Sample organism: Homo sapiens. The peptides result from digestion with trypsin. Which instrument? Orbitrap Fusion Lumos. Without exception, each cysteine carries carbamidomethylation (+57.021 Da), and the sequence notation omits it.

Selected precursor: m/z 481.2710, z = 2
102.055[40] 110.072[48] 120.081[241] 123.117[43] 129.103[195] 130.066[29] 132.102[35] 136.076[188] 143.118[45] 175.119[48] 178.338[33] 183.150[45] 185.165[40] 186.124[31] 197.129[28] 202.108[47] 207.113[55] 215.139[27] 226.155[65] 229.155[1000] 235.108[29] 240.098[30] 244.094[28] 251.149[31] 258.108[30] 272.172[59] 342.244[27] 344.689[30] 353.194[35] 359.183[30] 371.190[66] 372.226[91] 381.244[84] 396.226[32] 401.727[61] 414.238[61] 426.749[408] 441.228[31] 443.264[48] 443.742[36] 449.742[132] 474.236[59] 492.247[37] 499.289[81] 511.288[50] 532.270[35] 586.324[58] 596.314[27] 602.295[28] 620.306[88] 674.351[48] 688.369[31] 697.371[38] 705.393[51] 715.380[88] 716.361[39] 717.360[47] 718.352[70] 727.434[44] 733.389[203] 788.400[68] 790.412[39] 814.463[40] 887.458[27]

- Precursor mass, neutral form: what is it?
  Result 960.527 Da; calc: (m/z − 1.00728) × 2.

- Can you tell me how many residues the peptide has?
  Length: 8 residues.

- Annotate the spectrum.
  y1 +I = 132.102, y2 +P = 229.155, y6 = 727.434, y7 +S = 814.463, b2 +FS = 235.108, b4 +KE = 492.247, b5 +Q = 620.306, b6 +L = 733.389, b4-H2O = 474.236, b5-H2O = 602.295, b6-H2O = 715.380, b6-NH3 = 716.361, a2 = 207.113, a6 = 705.393, int EQ-H2O = 240.098, int EQ = 258.108, int KEQL = 499.289, imm E = 102.055, imm F = 120.081

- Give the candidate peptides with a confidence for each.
  FSKEQLPI (prob. 99%)

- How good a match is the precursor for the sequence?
  The mass error is -0.6 ppm, as the calculated m/z is 481.2713.